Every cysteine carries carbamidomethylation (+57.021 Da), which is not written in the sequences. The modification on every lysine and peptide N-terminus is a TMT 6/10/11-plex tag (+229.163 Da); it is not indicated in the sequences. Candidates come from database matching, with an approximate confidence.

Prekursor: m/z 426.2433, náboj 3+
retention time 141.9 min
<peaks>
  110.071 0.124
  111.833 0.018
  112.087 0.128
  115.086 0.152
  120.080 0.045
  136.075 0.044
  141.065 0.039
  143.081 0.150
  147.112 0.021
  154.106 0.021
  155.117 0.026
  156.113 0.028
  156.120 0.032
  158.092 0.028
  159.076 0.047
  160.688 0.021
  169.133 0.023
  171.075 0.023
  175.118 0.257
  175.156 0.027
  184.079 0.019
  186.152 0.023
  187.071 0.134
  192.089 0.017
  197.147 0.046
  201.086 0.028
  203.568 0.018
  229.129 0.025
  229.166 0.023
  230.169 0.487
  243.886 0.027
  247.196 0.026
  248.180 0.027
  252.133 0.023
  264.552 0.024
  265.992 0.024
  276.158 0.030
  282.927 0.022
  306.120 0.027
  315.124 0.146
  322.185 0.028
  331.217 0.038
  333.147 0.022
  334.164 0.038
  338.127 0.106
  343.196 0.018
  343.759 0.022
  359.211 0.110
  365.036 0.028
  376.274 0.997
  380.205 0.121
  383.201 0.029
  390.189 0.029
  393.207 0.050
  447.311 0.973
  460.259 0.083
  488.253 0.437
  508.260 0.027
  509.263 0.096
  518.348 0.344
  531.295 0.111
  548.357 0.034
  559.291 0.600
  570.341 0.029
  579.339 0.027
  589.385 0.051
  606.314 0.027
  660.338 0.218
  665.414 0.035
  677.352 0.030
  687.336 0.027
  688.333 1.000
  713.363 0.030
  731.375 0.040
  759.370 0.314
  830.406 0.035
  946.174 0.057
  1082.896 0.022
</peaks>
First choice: EEAEAAAK
Match probability: 0.99
Modified residues: only the fixed ones | Molecular formula: C49[13C]8H95N11[15N]2O19 | Precursor error: +0.3 ppm | Share of listed intensity explained: 71% | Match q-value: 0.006 | Measured neutral mass: 1275.708 Da | Residues the ladder does not order: none
Identified fragments: int(AA-CO) 115.086; int(AA) 143.081; int(EA) 201.086; whole tag 230.169; a1+ 331.217; b1+ 359.211; y1+ 376.274; y2+ 447.311; a2+ 460.259; b2+ 488.253; y3+ 518.348; a3+ 531.295; b3+ 559.291; y4+ 589.385; a4+ 660.338; b4+ 688.333; a5+ 731.375; b5+ 759.370; b6+ 830.406

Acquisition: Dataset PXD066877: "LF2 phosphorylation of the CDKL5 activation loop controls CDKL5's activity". Organism: Chlamydomonas reinhardtii. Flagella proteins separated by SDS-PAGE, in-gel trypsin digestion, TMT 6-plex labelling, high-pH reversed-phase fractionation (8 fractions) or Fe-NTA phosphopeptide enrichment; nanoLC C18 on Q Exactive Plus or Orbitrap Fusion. Conditions of this sample: method: TMT 6-plex, Q Exactive Plus. The proteins had been digested by trypsin. MS2 fragmentation method: HCD.